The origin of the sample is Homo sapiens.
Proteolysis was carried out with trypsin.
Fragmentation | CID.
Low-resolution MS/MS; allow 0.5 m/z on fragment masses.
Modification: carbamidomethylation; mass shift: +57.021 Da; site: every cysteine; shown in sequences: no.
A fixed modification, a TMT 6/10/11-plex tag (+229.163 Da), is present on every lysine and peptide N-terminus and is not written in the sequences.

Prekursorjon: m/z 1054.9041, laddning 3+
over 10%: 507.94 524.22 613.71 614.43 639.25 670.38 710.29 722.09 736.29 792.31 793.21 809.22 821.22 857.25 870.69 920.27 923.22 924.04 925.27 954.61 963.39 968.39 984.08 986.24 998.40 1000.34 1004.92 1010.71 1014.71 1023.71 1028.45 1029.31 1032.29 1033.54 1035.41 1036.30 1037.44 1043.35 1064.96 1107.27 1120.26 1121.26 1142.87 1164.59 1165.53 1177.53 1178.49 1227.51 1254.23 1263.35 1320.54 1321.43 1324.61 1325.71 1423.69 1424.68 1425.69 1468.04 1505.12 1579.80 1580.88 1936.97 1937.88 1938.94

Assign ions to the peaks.
b5²⁺ at 507.94 | y4 at 524.22 | b7²⁺ at 613.71 | y5 at 639.25 | b8²⁺ at 670.38 | y6 at 710.29 | b9²⁺ at 736.29 | y7-NH3 or b10²⁺ at 792.31 | y7 at 809.22 | b11²⁺ at 821.22 | b12²⁺ at 870.69 | b13²⁺ at 920.27 | y8 at 923.22 | b14²⁺ at 1000.34 | b5 at 1014.71 | b15²⁺ at 1028.45 | y9 at 1036.30 | y11 at 1164.59 | y11 iso1 at 1165.53 | b18²⁺ at 1177.53 | b19²⁺ at 1227.51 | b21²⁺ at 1320.54 | y12 at 1324.61 | y13 at 1423.69 | y13 iso1 at 1424.68 | y15 at 1579.80 | y15 iso1 at 1580.88 | y18 at 1936.97

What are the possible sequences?
VQAEKPDIMLGVVCGALNVADAMFR
Confidence: high

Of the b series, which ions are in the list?
b5, b7, b8, b9, b11, b12, b13, b14, b15, b18, b19 and b21.